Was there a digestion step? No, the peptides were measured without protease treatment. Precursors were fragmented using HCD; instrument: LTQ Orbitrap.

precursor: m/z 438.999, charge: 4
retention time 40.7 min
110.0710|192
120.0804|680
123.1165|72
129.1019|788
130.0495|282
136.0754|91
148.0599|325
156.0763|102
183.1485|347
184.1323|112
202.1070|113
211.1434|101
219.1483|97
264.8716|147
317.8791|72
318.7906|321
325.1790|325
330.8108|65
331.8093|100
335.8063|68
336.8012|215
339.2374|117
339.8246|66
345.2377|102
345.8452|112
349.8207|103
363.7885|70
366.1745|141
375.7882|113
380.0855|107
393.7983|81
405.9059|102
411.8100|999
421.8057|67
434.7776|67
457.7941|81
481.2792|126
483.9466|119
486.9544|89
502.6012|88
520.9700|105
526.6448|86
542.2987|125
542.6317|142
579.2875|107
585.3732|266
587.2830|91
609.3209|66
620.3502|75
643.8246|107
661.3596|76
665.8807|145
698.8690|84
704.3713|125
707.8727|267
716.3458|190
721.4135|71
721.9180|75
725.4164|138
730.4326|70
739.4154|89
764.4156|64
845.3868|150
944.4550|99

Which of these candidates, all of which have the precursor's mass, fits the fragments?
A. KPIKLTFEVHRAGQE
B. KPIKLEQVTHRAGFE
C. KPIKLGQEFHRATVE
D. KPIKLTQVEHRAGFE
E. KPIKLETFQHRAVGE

D = KPIKLTQVEHRAGFE. For the b and y ions, the match counts are 7 for A, 10 for B, 7 for C, 12 for D and 9 for E.

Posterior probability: 99%
Ion assignments:
ion	m/z
Imm-H	110.0710
Imm-F	120.0804
y1-H2O	130.0495
y1	148.0599
b3	339.2374
int VEH	366.1745
b13^3	486.9544
y14^3	542.2987
y14^3 13C	542.6317
y5	579.2875
y10^2	587.2830
y11^2	643.8246
y12-H2O^2	698.8690
y12^2	707.8727
y6	716.3458
b13-NH3^2	721.4135
b13-NH3^2 13C	721.9180
y13^2	764.4156
y7	845.3868
y8	944.4550